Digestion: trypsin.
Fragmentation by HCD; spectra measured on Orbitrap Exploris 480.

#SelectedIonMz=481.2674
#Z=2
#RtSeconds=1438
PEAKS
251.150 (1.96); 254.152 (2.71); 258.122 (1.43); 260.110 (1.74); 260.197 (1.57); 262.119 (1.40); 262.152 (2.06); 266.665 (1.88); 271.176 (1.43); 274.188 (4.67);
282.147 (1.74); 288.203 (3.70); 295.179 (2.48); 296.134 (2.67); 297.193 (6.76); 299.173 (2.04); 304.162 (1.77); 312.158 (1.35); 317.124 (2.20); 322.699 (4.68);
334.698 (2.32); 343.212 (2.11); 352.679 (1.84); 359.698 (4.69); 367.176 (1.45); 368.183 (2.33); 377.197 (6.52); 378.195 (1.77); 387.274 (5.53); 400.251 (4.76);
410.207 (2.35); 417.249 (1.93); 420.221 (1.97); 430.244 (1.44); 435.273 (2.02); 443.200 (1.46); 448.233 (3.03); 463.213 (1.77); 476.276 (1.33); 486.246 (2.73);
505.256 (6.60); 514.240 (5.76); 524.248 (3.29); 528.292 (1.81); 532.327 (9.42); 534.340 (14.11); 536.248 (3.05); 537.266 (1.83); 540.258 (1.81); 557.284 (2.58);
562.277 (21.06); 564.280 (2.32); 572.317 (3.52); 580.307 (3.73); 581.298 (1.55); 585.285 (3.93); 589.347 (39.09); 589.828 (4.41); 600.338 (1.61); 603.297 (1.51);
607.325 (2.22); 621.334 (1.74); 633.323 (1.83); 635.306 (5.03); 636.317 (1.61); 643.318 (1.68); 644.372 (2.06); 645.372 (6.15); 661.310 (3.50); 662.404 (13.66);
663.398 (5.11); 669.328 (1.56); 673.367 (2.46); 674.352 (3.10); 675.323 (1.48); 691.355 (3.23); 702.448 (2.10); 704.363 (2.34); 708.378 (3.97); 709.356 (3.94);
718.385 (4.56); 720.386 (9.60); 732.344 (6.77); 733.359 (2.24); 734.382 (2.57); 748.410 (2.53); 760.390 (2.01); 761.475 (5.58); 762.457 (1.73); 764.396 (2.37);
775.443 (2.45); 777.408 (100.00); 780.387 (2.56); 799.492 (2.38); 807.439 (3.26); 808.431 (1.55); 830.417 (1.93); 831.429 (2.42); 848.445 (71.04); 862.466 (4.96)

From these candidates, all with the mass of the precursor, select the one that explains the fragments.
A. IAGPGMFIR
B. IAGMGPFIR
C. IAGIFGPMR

Pick B, IAGMGPFIR. Matched b and y fragment ions: 5 for A, 9 for B and 3 for C.

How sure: near certain, 99%
Fragment matches: 288.20 y2, 435.27 y3, 532.33 y4, 266.67 y4++, 589.35 y5, 295.18 y5++, 720.39 y6, 777.41 y7, 848.45 y8, 271.18 y2-NH3, 572.32 y5-NH3, 760.39 y7-NH3
Likely interfering peptide: FASHAFAFGGAMAR, charge 3, m/z 480.90; its peaks: 377.20 y3, 448.23 y4, 505.26 y5, 514.24 b5, 562.28 y6, 661.31 b6, 732.34 b7, 780.39 y8